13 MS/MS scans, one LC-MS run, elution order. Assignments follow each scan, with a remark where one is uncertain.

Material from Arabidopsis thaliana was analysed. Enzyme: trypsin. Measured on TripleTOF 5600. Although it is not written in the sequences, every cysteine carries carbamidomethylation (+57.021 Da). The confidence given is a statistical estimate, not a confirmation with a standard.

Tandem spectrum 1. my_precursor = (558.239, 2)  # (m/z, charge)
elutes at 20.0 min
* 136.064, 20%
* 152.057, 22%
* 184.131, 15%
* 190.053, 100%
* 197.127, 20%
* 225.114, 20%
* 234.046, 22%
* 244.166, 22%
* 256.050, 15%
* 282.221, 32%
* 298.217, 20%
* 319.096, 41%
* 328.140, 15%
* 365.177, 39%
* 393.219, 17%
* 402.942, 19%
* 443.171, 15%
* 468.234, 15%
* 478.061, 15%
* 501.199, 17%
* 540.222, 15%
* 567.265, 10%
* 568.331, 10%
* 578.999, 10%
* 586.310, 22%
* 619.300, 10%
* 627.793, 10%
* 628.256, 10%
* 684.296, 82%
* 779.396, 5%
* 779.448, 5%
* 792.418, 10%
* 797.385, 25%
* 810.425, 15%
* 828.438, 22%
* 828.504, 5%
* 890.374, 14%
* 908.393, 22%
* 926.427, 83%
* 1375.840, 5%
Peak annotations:
- 190.053: b1
- 926.427: y8
- 684.296: y6
- 319.096: b2
- 797.385: y7
- 828.438: y8-H3PO4
- 244.166: y2
- 501.199: b4-H2O
Top hit: (ac)-M(ox)ELSVSS(ph)PK, moderate, 80% / (ac)-M(ox)ELSVS(ph)SPK, very low, 10% / (ac)-M(ox)ELS(ph)VSSPK, very low, 5%

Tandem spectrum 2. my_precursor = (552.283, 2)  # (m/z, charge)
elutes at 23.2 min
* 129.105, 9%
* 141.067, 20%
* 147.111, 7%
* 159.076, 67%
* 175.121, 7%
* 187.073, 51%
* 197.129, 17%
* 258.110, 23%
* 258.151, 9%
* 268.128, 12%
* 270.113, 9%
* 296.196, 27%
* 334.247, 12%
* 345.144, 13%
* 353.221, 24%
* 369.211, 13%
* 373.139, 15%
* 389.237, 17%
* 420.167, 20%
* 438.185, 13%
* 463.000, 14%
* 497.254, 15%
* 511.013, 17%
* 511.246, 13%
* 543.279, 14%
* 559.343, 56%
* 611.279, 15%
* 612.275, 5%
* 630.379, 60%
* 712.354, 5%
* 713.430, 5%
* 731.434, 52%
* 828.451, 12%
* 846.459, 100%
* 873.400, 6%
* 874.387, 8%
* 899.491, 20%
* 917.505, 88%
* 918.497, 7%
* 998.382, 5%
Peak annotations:
- 846.459: y8
- 917.505: y9
- 159.076: a2
- 630.379: y6
- 559.343: y5
- 731.434: y7
- 187.073: b2
- 258.110: b3
- 899.491: y9-H2O
- 389.237: y3
- 373.139: b4
- 543.279: prec-H2O^2
- 345.144: a4
- 828.451: y8-H2O
- 147.111: y1
- 713.430: y7-H2O
Top hit: DAADTAGLLEK, very high, 99%

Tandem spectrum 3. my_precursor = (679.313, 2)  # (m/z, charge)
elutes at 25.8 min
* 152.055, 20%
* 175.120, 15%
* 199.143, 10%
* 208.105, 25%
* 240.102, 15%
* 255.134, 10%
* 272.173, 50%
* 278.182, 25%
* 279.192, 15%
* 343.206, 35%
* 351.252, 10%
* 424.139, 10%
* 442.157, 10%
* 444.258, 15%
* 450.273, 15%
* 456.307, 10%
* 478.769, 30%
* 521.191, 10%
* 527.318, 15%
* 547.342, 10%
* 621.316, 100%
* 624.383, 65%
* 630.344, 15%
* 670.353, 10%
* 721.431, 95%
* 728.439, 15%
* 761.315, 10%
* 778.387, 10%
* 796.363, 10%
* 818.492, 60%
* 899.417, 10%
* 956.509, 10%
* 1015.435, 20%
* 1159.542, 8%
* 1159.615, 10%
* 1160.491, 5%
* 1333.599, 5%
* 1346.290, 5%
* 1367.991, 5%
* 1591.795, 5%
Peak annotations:
- 721.431: y7
- 624.383: y6
- 818.492: y8
- 272.173: y2
- 343.206: y3
- 175.120: y1
- 444.258: y9-H3PO4^2
- 450.273: internal-PPALA
- 442.157: b5-H3PO4
- 1159.542: y11
Top hit: (pyro)-QSSSS(ph)PPPALAPR, high, 95%

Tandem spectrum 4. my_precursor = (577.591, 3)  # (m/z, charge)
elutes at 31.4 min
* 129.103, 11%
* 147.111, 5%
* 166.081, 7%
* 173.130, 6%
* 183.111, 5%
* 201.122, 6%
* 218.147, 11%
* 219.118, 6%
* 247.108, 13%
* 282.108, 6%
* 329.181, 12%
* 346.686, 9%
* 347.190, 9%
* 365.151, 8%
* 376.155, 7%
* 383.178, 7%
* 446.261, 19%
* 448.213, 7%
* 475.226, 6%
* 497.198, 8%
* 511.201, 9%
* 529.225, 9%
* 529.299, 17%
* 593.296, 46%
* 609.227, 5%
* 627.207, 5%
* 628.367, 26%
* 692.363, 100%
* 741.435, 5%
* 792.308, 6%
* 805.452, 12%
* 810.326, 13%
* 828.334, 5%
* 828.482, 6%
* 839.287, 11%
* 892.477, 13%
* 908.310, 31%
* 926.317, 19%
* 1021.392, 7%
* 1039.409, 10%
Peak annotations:
- 692.363: y6
- 593.296: y5
- 908.310: b8-H2O
- 628.367: y6-CH4SO
- 446.261: y4
- 926.317: b8
- 529.299: y5-CH4SO
- 892.477: y8
- 329.181: y3-H2O
- 805.452: y7
- 839.287: b7
- 129.103: y1-H2O
- 218.147: y2
- 1039.409: b9
- 347.190: y3
- 529.225: b5-H3PO4
- 346.686: y6^2
- 511.201: b9-H2O^2
- 1021.392: b9-H2O
- 376.155: internal-M(ox)VE
- 475.226: internal-VM(ox)VE
- 201.122: y2-NH3
- 828.482: y8-CH4SO
- 627.207: b5
- 828.334: b8-H3PO4
- 147.111: y1
Top hit: DDKTS(ph)PDSIVM(ox)VEAK, high, 85% / DDKT(ph)SPDSIVM(ox)VEAK, very low, 15%

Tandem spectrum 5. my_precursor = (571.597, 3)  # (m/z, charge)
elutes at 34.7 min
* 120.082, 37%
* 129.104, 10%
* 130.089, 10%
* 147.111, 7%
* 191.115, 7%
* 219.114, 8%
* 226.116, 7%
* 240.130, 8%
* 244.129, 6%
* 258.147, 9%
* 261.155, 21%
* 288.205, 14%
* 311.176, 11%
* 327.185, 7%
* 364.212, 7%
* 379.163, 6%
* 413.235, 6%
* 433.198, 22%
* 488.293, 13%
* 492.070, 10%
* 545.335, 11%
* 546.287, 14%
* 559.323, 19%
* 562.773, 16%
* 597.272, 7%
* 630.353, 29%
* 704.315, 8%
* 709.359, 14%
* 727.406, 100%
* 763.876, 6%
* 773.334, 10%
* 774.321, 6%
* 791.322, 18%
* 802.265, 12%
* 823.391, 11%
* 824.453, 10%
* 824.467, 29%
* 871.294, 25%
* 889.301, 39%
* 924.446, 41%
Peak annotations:
- 727.406: y7
- 889.301: b7
- 120.082: F immonium
- 630.353: y6
- 824.467: y8
- 871.294: b7-H2O
- 559.323: y5
- 791.322: b7-H3PO4
- 562.773: y11-NH3^2
- 288.205: y2
- 802.265: b6
- 364.212: y7^2
Top hit: TRS(ph)FDDSPPAAAELR, low, 55% / T(ph)RSFDDSPPAAAELR, very low, 35%

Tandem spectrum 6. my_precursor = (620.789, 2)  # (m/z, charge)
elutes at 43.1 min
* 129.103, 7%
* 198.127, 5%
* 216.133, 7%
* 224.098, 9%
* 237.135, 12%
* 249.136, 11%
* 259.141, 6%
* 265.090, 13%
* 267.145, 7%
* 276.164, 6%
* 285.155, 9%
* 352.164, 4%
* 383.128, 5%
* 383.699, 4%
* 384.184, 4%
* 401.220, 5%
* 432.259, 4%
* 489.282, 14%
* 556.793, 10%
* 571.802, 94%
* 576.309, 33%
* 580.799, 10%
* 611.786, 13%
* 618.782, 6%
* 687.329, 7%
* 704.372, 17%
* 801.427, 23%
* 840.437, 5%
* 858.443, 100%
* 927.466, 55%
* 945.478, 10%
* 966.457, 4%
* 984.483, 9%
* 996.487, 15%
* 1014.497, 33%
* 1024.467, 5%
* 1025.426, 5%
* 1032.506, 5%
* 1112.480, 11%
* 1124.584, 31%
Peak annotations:
- 858.443: y9
- 571.802: prec-H3PO4^2
- 927.466: y10-H3PO4
- 1014.497: y11-H3PO4
- 576.309: y6
- 801.427: y8
- 704.372: y7
- 489.282: y5
- 611.786: prec-H2O^2
- 1112.480: y11
- 285.155: b3-H3PO4
- 216.133: b2
- 687.329: y7-NH3
- 276.164: y2
- 259.141: y2-NH3
- 1025.426: y10
- 198.127: b2-H2O
- 383.128: b3
- 401.220: y8^2
- 840.437: y9-H2O
- 432.259: y4
Top hit: KSS(ph)GPQSGGVTR, moderate, 75% / KS(ph)SGPQSGGVTR, very low, 25%

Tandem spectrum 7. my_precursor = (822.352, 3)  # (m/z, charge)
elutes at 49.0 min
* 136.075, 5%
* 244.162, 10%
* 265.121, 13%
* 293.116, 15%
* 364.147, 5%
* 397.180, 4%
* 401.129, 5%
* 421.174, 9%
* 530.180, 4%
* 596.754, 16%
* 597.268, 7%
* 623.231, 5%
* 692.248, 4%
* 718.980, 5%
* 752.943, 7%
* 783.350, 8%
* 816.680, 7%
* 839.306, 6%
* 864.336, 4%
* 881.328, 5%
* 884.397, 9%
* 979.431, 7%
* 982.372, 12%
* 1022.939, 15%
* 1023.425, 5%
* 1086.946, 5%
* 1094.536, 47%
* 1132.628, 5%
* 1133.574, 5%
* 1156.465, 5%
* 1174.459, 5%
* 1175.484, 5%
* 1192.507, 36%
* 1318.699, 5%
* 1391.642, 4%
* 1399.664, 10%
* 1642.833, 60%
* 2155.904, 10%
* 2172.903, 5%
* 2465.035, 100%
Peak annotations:
- 2465.035: prec
- 1094.536: y10-H3PO4
- 1192.507: y10
- 596.754: y10^2
- 293.116: b2
- 1022.939: y18^2
- 265.121: a2
- 982.372: y8
- 2155.904: y19-NH3
- 421.174: b3
- 884.397: y8-H3PO4
- 783.350: y7-H3PO4
- 979.431: y17^2
- 816.680: prec-NH3^3
- 839.306: b7
- 1175.484: y10-NH3
- 623.231: b5
- 881.328: y7
- 1086.946: y19^2
- 1174.459: b10
- 136.075: Y immonium
- 1156.465: b10-H2O
- 2172.903: y19
- 692.248: b6-H2O
Top hit: YEQSDSEFSTVPLTSSNS(ph)NHR, low, 45% / YEQSDSEFSTVPLTSS(ph)NSNHR, very low, 25% / YEQSDSEFSTVPLTS(ph)SNSNHR, very low, 20%

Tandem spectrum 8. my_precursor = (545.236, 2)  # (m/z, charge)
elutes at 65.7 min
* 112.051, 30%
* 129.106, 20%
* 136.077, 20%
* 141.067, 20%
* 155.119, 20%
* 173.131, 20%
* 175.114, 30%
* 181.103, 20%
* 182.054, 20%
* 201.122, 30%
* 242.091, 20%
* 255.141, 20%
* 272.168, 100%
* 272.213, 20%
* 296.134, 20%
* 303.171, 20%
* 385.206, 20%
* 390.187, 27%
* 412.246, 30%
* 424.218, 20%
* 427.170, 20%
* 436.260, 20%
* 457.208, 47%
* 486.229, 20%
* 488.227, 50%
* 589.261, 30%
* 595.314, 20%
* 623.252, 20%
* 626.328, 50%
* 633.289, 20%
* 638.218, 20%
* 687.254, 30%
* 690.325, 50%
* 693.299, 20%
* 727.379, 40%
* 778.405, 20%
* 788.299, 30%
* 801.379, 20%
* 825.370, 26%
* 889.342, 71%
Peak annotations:
- 272.168: y2
- 889.342: y7
- 488.227: y4-H3PO4
- 690.325: y6-H3PO4
- 175.114: y1
- 201.122: b2
- 589.261: y5-H3PO4
- 687.254: y5
- 788.299: y6
- 173.131: a2
- 255.141: y2-NH3
- 385.206: b4-H2O
- 623.252: y5-CH4SO
- 633.289: b6-H2O
Top hit: LSTTTM(ox)S(ph)PR, very high, 98%

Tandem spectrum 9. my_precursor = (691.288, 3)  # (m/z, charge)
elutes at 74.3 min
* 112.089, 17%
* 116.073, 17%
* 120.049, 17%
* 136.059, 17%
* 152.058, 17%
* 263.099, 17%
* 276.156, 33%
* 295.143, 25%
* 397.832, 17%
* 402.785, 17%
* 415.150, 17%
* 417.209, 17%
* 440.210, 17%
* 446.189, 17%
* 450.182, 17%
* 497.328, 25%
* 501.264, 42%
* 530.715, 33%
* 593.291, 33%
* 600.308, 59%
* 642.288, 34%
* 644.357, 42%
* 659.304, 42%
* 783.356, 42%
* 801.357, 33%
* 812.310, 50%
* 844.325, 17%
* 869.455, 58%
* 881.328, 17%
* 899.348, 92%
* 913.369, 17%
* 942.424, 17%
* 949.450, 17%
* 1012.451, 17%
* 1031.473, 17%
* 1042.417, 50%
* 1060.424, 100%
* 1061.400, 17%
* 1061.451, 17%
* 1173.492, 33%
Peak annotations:
- 1060.424: b11
- 899.348: y8
- 812.310: y7
- 1042.417: b11-H2O
- 501.264: y4
- 276.156: y2
- 530.715: b11^2
- 1173.492: b12
- 450.182: y8^2
- 881.328: y8-H2O
- 913.369: b10-H2O
- 1012.451: y9
Top hit: STEGSSHASSEISGSS(ph)PQEK, moderate, 75% / STEGSSHASSEISGS(ph)SPQEK, very low, 10%

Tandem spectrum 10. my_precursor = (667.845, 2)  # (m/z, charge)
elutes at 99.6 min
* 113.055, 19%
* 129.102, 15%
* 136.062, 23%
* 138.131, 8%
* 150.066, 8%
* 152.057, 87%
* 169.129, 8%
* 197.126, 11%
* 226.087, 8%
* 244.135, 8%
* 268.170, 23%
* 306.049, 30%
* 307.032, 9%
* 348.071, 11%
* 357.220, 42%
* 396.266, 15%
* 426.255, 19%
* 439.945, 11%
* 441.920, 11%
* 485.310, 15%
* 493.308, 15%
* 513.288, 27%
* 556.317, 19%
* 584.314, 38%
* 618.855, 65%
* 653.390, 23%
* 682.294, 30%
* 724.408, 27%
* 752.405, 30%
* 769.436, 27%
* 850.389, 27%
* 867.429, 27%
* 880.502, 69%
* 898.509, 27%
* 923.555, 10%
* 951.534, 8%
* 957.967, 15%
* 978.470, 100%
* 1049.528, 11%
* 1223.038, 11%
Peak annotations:
- 978.470: b9
- 880.502: b9-H3PO4
- 618.855: prec-H3PO4^2
- 357.220: y4
- 584.314: b6-H3PO4
- 682.294: b6
- 752.405: b8-H3PO4
- 850.389: b8
- 898.509: y10
- 653.390: y7
- 396.266: internal-AKPV
- 485.310: y5
Top hit: S(ph)RLSSAPAKPVAA, high, 90%

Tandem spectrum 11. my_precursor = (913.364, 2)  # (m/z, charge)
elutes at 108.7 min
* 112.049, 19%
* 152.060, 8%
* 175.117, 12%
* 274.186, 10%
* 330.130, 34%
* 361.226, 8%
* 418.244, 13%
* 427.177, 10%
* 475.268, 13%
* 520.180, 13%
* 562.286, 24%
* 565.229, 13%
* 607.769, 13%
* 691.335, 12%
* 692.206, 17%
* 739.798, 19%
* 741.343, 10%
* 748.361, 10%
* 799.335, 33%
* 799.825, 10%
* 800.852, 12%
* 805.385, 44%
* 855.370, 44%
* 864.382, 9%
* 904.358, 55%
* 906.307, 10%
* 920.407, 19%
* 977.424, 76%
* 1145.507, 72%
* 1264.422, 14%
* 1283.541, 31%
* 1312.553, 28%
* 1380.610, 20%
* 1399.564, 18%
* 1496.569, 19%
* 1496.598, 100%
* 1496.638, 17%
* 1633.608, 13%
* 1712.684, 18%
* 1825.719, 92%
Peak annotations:
- 1496.598: y16
- 1825.719: prec
- 977.424: y11
- 1145.507: y13
- 904.358: prec-H2O^2
- 805.385: y9
- 330.130: b3
- 799.335: y17^2
- 562.286: y6
- 739.798: y16-H2O^2
- 920.407: y10
- 1712.684: y18
- 1399.564: y15
- 1264.422: b13
- 418.244: y4
- 475.268: y5
- 607.769: y14-H3PO4^2
- 1633.608: b18-H2O
- 520.180: internal-PSS(ph)PA
- 175.117: y1
- 691.335: y7
- 748.361: y8
- 274.186: y2
- 427.177: b4
- 906.307: b9
- 864.382: prec-H3PO4^2
- 361.226: y3
Top hit: (ac)-ADTPSS(ph)PAGDGGESGGSVR, high, 95%

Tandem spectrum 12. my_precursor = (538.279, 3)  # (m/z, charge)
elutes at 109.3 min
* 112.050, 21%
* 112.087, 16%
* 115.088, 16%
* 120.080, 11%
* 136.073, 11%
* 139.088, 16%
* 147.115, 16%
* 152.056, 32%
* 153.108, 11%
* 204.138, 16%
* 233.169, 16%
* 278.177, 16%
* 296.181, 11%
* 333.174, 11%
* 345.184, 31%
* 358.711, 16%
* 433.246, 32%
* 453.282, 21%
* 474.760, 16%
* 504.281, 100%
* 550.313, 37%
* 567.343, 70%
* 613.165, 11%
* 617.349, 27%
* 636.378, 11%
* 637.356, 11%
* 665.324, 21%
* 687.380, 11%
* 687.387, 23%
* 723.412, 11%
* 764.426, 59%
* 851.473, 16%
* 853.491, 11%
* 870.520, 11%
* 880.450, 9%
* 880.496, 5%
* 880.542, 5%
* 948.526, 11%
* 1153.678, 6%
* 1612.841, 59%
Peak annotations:
- 504.281: y5
- 567.343: b5-H3PO4
- 764.426: y7
- 1612.841: prec
- 433.246: y4
- 345.184: y3-NH3
- 665.324: b5
- 112.087: R-NH3 immonium
- 147.115: y1
- 474.760: y9^2
- 851.473: y8
- 120.080: F immonium
- 948.526: y9
- 1153.678: b11-H3PO4
Top hit: RKVS(ph)NPSFIAAQSK, high, 90%

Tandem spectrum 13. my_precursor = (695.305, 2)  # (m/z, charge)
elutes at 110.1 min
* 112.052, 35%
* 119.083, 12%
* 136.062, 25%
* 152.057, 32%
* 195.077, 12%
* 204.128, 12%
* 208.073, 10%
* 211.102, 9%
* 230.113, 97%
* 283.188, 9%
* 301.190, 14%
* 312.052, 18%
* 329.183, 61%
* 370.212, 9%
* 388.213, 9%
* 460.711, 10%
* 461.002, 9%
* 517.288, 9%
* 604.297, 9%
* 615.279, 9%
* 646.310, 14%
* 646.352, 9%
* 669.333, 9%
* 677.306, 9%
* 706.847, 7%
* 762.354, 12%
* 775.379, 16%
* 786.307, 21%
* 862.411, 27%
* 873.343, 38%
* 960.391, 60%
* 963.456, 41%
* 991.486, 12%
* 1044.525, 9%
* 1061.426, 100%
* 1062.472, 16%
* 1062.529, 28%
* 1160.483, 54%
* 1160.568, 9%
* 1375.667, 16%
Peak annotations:
- 1061.426: y11
- 230.113: b2
- 329.183: b3
- 960.391: y10
- 1160.483: y12
- 963.456: y11-H3PO4
- 873.343: y9
- 1062.529: y12-H3PO4
- 862.411: y10-H3PO4
- 786.307: y8
- 775.379: y9-H3PO4
- 301.190: y3
- 646.310: prec-H3PO4^2
- 370.212: y4-H3PO4
- 604.297: b6
Top hit: TQVTSSGGGFS(ph)PGK, very high, 98%